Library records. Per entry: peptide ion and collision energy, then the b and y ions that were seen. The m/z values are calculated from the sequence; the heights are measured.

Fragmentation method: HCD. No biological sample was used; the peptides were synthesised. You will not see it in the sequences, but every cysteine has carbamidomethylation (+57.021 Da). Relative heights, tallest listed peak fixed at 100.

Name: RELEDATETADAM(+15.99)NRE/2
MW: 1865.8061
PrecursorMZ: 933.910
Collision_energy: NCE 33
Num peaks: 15
286.1510 5 b2
418.2045 9 y3
528.2776 18 b4
636.2770 50 y5
643.3046 100 b5
714.3417 5 b6
815.3893 9 b7
860.3838 14 b15 2+
923.3887 5 y8
944.4319 18 b8
1045.4796 5 b9
1116.5167 9 b10
1224.5161 18 y11
1231.5437 82 b11
1302.5808 9 b12

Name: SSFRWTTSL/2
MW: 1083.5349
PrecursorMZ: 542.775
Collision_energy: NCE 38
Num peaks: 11
132.1019 100 y1
175.0713 14 b2
219.1339 86 y2
320.1816 9 y3
478.2408 61 b4
664.3202 16 b5
763.4097 12 y6
765.3679 18 b6
866.4155 20 b7
910.4781 28 y7
953.4476 20 b8

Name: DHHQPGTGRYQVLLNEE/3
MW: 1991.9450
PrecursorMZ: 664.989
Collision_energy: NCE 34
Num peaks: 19
148.0604 93 y1
253.0931 67 b2
277.1030 19 y2
336.6461 1 b6 2+
390.1520 77 b3
391.1460 26 y3
493.7312 3 b9 2+
504.2300 2 y4
518.2106 84 b4
575.2629 7 b10 2+
617.3141 8 y5
639.2921 79 b11 2+
688.8264 100 b12 2+
716.3825 2 y6
745.3684 70 b13 2+
801.9104 22 b14 2+
802.4073 18 y14 2+
858.9319 12 b15 2+
923.4532 4 b16 2+

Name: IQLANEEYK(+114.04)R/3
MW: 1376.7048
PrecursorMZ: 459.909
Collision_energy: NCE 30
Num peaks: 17
175.1190 33 y1
242.1499 73 b2
290.6637 6 y3 2+
355.2340 20 b3
417.2568 36 y2
419.7063 5 y5 2+
426.2711 10 b4
476.7278 12 y6 2+
512.2463 11 y7 2+
540.3140 6 b5
568.7884 8 y8 2+
580.3202 100 y3
669.3566 8 b6
709.3628 50 y4
838.4053 28 y5
952.4483 24 y6
1023.4854 23 y7

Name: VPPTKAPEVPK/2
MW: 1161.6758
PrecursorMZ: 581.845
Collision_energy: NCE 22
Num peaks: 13
197.1284 27 b2
244.1656 16 y2
343.2340 3 y3
483.7846 24 y9 2+
523.3239 3 b5
532.3110 100 y10 2+
569.3293 3 y5
594.3610 2 b6
640.3665 5 y6
820.4564 4 b8
869.5091 3 y8
919.5247 14 b9
966.5618 56 y9

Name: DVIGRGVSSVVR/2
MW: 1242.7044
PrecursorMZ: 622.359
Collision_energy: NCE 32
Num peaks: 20
175.1190 40 y1
215.1026 18 b2
274.1874 2 y2
328.1867 3 b3
373.2558 1 y3
430.2591 1 y8 2+
458.7698 4 y9 2+
460.2878 2 y4
515.3118 6 y10 2+
541.3093 7 b5
547.3198 9 y5
564.8460 100 y11 2+
598.3307 1 b6
646.3882 3 y6
697.3992 3 b7
703.4097 25 y7
784.4312 2 b8
871.4632 9 b9
970.5316 18 b10
1069.6000 19 b11

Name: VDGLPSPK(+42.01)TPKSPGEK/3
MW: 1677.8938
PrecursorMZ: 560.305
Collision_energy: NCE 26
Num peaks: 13
215.1026 5 b2
272.1241 17 b3
385.2082 4 b4
430.2296 1 y4
555.8113 29 y10 2+
599.3273 5 y11 2+
647.8537 100 y12 2+
704.3958 1 y13 2+
732.9065 11 y14 2+
742.4094 2 y7
790.4199 7 y15 2+
843.4570 1 y8
1110.6154 2 y10

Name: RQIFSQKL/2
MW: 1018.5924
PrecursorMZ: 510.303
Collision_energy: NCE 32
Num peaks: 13
132.1019 4 y1
260.1969 31 y2
273.1634 3 b4 2+
285.1670 6 b2
316.6794 4 b5 2+
398.2510 25 b3
444.7561 2 b7 2+
475.2875 3 y4
545.3195 44 b4
622.3559 2 y5
632.3515 51 b5
760.4100 100 b6
888.5050 8 b7